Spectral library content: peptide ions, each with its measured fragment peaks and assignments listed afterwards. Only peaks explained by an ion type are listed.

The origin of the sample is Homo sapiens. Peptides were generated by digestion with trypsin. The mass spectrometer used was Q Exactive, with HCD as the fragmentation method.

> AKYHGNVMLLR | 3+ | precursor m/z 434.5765
(104.053 18) Imm-M / (110.071 23) Imm-H
(112.087 8) Imm-R-NH3 / (136.075 14) Imm-Y
(158.092 13) y1-NH3 / (175.119 74) y1
(217.137 9) internal ML-CO / (245.131 7) internal ML
(271.176 19) y2-NH3 / (273.135 10) internal YH-CO
(288.203 39) y2 / (301.129 26) internal YH
(336.166 18) b6++ / (385.700 6) b7++
(401.286 92) y3 / (470.263 31) y8++
(472.193 9) internal YHGN / (532.326 100) y4
(551.795 9) y9++ / (631.395 21) y5
(654.297 10) b6-NH3 / (671.324 12) b6
(745.437 13) y6 / (770.393 14) b7
(802.458 53) y7 / (939.514 7) y8
Match probability: 98%